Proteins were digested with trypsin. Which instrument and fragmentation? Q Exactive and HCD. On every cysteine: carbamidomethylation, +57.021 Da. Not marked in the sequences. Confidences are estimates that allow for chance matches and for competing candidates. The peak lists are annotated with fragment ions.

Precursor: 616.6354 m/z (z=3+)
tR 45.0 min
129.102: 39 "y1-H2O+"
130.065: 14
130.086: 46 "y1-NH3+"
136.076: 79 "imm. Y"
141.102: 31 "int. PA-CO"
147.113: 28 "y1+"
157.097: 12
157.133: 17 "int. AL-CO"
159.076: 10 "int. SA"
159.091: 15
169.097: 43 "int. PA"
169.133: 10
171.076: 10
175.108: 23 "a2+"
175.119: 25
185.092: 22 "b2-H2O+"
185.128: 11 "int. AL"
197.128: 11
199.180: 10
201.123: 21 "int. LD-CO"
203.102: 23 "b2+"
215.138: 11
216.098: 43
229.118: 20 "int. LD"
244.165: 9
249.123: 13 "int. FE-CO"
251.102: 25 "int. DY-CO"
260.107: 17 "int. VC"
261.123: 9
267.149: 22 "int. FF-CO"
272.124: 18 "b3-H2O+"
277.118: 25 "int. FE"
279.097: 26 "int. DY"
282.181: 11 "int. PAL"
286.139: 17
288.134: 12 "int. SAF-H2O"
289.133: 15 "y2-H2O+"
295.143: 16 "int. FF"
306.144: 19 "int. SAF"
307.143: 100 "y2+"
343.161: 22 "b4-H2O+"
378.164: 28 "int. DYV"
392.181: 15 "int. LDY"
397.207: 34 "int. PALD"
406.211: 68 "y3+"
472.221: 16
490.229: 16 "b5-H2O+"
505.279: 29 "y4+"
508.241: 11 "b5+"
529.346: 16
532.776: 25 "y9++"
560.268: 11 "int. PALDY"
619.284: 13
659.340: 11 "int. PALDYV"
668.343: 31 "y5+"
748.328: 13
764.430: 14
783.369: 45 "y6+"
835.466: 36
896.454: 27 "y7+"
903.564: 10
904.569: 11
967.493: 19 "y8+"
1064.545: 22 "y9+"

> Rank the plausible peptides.
TTSAFFEPALDYVVCK, probability 0.99

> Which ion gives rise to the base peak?
m/z 307.143 represents y2+, namely the last 2 residues (CK), charge 1+.